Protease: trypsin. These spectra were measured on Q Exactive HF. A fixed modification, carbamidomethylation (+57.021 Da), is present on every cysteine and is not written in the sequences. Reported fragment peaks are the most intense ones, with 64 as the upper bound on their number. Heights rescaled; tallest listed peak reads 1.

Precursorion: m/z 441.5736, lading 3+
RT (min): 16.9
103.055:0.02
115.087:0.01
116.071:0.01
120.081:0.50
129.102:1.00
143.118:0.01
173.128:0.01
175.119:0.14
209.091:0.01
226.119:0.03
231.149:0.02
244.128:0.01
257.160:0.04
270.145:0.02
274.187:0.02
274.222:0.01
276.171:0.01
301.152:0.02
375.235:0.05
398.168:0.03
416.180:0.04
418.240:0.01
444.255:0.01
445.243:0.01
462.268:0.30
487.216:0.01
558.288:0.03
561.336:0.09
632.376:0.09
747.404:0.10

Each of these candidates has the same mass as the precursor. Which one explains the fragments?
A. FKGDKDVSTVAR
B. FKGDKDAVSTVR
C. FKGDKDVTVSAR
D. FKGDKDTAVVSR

Option B. b and y ions with a match: 4 for A, 8 for B, 4 for C and 4 for D.

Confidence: 98%
Peak labels:
175.119	y1 +R
274.187	y2 +V
375.235	y3 +T
462.268	y4 +S
561.336	y5 +V
632.376	y6 +A
747.404	y7 +D
276.171	b2 +FK
257.160	y2-17
444.255	y4-18
445.243	y4-17
244.128	int DK
301.152	int KGD
416.180	int GDKD
120.081	imm F